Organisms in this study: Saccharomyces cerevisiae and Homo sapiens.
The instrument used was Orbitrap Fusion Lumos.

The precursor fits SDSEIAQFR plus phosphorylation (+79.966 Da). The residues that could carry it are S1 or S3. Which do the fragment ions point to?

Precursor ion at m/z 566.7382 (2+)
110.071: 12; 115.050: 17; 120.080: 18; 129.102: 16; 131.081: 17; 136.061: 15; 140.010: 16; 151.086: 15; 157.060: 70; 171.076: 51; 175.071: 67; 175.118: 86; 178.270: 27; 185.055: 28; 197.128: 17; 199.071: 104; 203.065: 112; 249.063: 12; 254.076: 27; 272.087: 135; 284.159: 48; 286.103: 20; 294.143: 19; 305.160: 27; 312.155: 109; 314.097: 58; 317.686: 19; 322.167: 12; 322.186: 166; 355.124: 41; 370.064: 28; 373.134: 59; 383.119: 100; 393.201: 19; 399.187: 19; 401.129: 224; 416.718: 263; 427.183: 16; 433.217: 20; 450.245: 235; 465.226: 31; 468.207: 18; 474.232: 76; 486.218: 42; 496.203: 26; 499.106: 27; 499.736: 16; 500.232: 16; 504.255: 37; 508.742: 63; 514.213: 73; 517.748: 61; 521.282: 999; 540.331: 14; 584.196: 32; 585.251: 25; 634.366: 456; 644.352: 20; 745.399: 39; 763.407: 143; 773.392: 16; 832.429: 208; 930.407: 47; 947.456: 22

Placement on S3 fits b2+ at 203.065 and y7+ at 930.407; placement on S1 does not. The site is S3, and the peptide is written SDS(ph)EIAQFR.

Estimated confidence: firm, 99%
Fragment ions:
m/z 521.282: y4+
m/z 634.366: y5+
m/z 416.718: y7-H3PO4++
m/z 450.245: y3+
m/z 401.129: b4-H3PO4+
m/z 832.429: y7-H3PO4+
m/z 322.186: y2+
m/z 763.407: y6+
m/z 272.087: b3-H3PO4+
m/z 203.065: b2+
m/z 175.118: y1+
m/z 474.232: y8-H3PO4++
m/z 514.213: b5-H3PO4+
m/z 175.071: a2+
m/z 517.748: precursor-H3PO4++
m/z 930.407: y7+
m/z 745.399: y6-H2O+
m/z 504.255: y4-NH3+
m/z 370.064: b3+
m/z 185.055: b2-H2O+
m/z 305.160: y2-NH3+
m/z 499.106: b4+
m/z 585.251: b6-H3PO4+
m/z 947.456: y8-H3PO4+
m/z 433.217: y3-NH3+
m/z 317.686: y5++
m/z 120.080: immonium F